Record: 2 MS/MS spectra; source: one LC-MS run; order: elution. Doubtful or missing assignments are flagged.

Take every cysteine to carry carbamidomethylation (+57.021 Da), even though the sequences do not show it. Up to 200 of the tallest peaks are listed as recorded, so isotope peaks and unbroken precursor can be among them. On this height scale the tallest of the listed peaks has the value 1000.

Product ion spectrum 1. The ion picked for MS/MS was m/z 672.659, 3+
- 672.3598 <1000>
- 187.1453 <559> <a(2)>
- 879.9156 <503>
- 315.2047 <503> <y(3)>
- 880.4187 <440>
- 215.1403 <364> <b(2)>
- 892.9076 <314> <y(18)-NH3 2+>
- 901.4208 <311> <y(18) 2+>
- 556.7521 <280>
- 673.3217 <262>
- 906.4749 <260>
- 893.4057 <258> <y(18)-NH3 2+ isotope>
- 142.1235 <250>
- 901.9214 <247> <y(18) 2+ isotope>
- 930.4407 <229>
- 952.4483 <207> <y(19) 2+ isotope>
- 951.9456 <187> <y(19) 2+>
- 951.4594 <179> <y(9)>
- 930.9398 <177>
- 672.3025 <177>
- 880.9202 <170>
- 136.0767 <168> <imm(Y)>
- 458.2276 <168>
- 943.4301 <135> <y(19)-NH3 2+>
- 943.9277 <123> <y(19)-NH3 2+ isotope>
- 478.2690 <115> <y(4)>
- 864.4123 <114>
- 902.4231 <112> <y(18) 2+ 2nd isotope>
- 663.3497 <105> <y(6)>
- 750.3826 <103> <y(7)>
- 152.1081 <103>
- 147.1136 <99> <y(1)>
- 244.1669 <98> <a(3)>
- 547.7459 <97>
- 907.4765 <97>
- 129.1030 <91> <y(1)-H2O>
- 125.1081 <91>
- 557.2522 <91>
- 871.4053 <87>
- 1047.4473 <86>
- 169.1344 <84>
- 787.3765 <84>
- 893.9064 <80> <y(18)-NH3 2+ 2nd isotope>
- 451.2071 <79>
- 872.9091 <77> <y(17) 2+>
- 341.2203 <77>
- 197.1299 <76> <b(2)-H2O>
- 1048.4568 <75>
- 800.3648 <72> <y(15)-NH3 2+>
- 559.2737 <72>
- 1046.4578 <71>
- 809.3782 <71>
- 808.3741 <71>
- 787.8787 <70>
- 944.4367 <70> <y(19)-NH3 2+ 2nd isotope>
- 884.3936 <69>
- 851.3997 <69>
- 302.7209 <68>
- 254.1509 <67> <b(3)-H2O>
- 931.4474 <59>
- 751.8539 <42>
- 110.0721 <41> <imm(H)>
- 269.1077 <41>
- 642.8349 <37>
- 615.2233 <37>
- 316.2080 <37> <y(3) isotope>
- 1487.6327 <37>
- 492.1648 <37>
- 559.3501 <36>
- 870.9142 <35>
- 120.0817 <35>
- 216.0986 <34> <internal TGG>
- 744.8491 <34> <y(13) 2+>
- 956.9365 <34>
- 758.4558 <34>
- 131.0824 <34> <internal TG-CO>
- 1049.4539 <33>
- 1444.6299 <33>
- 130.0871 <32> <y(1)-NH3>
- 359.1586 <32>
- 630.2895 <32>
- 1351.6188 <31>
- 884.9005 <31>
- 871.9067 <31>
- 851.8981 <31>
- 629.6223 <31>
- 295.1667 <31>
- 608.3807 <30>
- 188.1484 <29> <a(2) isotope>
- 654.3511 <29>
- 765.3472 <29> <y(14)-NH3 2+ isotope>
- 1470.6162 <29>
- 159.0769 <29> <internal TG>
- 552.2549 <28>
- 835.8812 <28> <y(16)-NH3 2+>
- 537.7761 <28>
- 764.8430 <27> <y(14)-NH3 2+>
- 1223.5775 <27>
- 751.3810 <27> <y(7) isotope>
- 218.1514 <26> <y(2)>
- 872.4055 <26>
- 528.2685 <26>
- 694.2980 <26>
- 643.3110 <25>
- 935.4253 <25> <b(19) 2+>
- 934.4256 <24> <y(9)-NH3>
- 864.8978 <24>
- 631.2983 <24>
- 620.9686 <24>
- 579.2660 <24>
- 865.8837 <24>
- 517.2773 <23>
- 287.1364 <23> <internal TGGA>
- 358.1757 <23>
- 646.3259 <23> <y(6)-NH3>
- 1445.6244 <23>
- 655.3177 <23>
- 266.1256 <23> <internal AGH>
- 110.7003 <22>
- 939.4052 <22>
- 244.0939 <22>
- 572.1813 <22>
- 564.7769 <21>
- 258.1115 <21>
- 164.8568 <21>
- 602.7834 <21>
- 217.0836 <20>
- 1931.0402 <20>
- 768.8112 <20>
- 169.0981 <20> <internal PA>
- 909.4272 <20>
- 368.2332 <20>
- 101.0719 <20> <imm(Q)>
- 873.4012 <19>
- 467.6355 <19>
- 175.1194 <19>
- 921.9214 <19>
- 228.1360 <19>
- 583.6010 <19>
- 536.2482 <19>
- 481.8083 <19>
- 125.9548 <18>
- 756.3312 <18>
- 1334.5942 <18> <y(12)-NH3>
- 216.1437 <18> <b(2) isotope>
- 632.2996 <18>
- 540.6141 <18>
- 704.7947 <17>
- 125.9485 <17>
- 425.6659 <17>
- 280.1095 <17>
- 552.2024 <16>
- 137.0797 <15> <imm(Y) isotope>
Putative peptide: LTGGAAGHQ(deam)DRSNSGQYPAK 0.60; LTGGAAGHQDRSN(deam)SGQYPAK 0.35

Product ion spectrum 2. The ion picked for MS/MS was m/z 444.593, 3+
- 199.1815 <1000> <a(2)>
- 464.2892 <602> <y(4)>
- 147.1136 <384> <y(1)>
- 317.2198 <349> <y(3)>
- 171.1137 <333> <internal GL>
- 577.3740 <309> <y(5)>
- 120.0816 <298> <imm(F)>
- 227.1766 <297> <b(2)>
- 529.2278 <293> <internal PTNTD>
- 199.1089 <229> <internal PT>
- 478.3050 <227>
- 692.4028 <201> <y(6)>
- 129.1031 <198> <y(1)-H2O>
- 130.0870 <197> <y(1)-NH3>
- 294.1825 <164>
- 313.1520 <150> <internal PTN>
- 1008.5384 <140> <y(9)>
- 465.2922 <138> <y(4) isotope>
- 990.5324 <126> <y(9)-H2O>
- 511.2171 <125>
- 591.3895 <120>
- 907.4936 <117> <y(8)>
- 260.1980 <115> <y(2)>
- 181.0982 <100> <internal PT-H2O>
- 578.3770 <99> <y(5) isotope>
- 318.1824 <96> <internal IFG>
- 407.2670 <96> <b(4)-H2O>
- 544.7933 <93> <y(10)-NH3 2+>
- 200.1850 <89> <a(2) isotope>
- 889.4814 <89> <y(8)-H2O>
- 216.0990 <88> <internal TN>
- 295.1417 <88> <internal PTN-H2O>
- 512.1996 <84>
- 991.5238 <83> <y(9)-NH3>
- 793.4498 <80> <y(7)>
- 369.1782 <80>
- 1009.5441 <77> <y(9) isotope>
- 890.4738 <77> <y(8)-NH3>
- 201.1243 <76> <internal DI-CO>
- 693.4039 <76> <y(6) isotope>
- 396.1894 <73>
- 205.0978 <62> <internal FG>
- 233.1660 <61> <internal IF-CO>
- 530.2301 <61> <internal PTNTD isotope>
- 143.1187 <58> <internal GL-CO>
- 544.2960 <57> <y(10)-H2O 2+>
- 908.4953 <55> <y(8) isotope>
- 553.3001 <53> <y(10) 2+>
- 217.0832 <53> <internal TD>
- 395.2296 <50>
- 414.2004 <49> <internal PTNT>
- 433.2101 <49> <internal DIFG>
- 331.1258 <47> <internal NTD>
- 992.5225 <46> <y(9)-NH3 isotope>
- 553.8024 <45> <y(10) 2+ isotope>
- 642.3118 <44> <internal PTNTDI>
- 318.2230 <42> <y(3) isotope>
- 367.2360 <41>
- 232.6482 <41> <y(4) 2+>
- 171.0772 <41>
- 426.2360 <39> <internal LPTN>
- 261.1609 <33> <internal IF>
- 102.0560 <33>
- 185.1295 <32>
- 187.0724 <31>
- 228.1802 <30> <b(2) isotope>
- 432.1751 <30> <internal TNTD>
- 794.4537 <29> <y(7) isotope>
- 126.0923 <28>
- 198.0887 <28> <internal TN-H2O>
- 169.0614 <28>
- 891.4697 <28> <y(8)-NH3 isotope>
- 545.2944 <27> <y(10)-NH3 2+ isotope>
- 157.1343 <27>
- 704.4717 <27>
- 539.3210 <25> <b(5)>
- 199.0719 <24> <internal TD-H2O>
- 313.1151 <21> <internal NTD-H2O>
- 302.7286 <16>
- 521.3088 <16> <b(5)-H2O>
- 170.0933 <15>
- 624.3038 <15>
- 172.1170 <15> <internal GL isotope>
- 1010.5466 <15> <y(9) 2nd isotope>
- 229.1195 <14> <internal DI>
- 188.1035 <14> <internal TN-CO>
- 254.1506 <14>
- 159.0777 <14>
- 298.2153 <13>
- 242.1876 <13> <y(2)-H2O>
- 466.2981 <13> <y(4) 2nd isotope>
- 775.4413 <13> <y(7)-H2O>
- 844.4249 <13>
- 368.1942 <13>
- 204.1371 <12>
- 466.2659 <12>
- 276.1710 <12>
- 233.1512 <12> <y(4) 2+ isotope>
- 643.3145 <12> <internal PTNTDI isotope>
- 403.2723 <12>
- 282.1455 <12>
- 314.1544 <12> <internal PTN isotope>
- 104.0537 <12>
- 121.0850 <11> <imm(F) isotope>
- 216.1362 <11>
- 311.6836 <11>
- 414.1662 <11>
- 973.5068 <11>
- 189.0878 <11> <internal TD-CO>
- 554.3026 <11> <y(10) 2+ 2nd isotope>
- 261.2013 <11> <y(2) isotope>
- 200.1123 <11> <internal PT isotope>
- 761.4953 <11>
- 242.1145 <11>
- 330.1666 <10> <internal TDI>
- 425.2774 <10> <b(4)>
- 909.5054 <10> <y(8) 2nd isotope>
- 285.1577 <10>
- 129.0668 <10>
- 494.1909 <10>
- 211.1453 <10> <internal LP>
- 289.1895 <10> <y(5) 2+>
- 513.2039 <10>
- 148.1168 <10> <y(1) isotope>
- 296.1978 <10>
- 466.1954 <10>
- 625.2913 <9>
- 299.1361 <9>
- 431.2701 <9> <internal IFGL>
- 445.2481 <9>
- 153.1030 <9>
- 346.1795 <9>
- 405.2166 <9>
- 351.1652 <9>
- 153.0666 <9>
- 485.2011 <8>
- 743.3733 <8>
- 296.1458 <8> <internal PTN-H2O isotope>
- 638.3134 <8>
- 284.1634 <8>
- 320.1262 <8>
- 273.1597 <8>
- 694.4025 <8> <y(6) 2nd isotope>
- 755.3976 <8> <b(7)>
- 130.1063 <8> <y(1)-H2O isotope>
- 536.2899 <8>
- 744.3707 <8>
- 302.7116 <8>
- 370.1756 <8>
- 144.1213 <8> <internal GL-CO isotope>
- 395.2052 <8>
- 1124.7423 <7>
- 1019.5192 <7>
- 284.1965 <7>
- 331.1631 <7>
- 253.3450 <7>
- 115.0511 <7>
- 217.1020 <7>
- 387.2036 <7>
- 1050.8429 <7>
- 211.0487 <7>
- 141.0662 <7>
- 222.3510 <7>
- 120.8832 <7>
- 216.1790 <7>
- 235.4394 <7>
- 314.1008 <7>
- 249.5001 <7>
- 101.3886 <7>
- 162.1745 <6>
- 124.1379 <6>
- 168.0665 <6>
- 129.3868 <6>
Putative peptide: LLPTNTDIFGLK 0.99
Mods: none | Backbone bonds with an ion: 10 of 11

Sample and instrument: Organism(s): Homo sapiens. Sample details: material: saliva; clinical group: healthy. Proteolysis was carried out with trypsin. Fragmentation | HCD.